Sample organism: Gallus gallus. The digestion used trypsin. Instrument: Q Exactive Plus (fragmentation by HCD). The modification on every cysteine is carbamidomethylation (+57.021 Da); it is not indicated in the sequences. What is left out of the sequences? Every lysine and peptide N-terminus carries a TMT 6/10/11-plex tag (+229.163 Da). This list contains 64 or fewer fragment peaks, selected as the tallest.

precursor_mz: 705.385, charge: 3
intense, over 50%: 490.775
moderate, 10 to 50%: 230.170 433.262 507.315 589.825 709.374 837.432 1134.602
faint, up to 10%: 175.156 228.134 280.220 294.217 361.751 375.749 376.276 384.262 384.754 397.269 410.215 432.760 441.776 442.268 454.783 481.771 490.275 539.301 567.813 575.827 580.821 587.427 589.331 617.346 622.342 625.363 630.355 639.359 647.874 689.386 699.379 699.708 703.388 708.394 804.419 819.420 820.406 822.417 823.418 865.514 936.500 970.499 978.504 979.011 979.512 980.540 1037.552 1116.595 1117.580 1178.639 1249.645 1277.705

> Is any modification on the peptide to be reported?
No modifications to list.

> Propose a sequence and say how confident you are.
1) KYDDPTVQSDMK (firm)

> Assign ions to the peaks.
- 490.775: b4^2+
- 433.262: b3^2+
- 507.315: y2
- 1134.602: y8
- 709.374: y4
- 589.825: b6^2+
- 837.432: y5
- 230.170: tag ion
- 980.540: b4
- 376.276: y1
- 580.821: b6-H2O^2+
- 639.359: b7^2+
- 622.342: y3
- 703.388: b8^2+
- 539.301: b5^2+
- 699.708: precursor-NH3^3+
- 820.406: y5-NH3
- 936.500: y6
- 804.419: b10^2+
- 865.514: b3
- 481.771: b4-H2O^2+
- 630.355: b7-H2O^2+
- 294.217: b1^2+
- 410.215: y5-H2O^2+
- 819.420: y5-H2O
- 699.379: precursor-H2O^3+
- 587.427: b1
- 1117.580: y8-NH3
- 1178.639: b6
- 1037.552: y7
- 1116.595: y8-H2O
- 375.749: b2^2+
- 1277.705: b7
- 228.134: internal VQ

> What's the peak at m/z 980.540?
m/z 980.540: b4, the first 4 residues (KYDD), charge 1+.

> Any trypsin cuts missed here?
Cleavage did not occur after K1; the total is 1.